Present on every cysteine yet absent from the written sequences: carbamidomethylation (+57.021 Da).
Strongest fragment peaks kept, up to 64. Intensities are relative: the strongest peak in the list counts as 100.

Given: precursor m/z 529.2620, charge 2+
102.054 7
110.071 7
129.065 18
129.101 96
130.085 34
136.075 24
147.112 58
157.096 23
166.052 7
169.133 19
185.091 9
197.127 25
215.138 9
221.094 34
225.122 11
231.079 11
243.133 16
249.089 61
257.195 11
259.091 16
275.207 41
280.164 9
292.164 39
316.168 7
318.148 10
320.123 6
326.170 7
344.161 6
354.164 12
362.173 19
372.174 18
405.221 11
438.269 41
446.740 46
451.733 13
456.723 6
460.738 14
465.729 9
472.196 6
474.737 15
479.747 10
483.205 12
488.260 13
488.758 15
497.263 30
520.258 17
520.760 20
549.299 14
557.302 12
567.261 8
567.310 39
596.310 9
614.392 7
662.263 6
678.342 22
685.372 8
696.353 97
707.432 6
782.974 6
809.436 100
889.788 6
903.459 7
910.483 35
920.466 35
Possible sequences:
#1 M(ox)TLEEYKK (0.99)
PTMs: oxidation on M1
Mass error: -6.3 ppm
Observed mass: 1056.509 Da
Residues the ladder does not order: none
Peaks accounted for: imm. E 102.05, y1-H2O 129.10, y1-NH3 130.09, imm. Y 136.08, y1 147.11, b2-CH4SO 185.09, internal-TL-H2O 197.13, internal-TL 215.14, a2 221.09, internal-LE-H2O 225.12, b2-H2O 231.08, internal-LE 243.13, b2 249.09, y2-H2O 257.20, internal-EE 259.09, y2 275.21, internal-YK 292.16, b3-H2O 344.16, internal-LEE-H2O 354.16, b3 362.17, internal-LEE 372.17, y6++ 405.22, y3 438.27, y7-H2O++ 446.74, parent-CH4SO++ 497.26, parent-H2O++ 520.26, parent-H2O++ iso1 520.76, y4-H2O 549.30, y4 567.31, y5-H2O 678.34, y5 696.35, y6 809.44, y7 910.48

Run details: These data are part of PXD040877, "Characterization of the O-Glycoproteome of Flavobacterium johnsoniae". Sample origin: Flavobacterium johnsoniae UW101. Conditions of this sample: strain: UW101; material: soluble fraction; extract: SDS-PAGE gel bands, trypsin digest. The peptides result from digestion with trypsin. The instrument in this experiment was Orbitrap Fusion Lumos.